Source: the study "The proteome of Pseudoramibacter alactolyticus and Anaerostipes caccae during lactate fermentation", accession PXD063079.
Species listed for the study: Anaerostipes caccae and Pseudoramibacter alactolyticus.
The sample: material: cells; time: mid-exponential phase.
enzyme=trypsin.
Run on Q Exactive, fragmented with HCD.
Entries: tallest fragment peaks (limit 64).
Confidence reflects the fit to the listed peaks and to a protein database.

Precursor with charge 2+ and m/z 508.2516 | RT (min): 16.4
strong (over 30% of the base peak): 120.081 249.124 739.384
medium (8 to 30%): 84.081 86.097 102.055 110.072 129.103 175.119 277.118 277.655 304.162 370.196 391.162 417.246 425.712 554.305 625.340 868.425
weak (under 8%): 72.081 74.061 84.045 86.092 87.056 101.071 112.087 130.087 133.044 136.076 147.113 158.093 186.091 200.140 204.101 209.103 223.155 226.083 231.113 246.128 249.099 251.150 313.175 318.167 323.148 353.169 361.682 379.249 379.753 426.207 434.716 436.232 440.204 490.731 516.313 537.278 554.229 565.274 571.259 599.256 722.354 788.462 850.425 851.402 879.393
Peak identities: {"175.12": "y1 +R", "304.16": "y2 +E", "417.25": "y3 +I", "554.31": "y4 +H", "277.66": "y4²⁺", "625.34": "y5 +A", "313.18": "y5²⁺", "739.38": "y6 +N", "370.20": "y6²⁺", "868.43": "y7 +E", "434.72": "y7²⁺", "277.12": "b2 +FE", "391.16": "b3 +N", "599.26": "b5 +AH", "158.09": "y1-NH3", "537.28": "y4-NH3", "722.35": "y6-NH3", "361.68": "y6-NH3²⁺", "850.43": "y7-H2O", "851.40": "y7-NH3", "425.71": "y7-H2O²⁺", "426.21": "y7-NH3²⁺", "249.12": "a2", "571.26": "a5", "209.10": "int. AH", "223.16": "int. HI-CO", "251.15": "int. HI", "323.15": "int. NAH", "436.23": "int. NAHI", "84.05": "imm E-H2O", "86.10": "imm L/I", "87.06": "imm N", "102.06": "imm E", "110.07": "imm H", "112.09": "imm R-NH3", "120.08": "imm F"}
Possible sequences:
#1 FENAHIER, high
Mods: none
Theoretical neutral mass: 1014.4883 Da
Matched intensity: 81%
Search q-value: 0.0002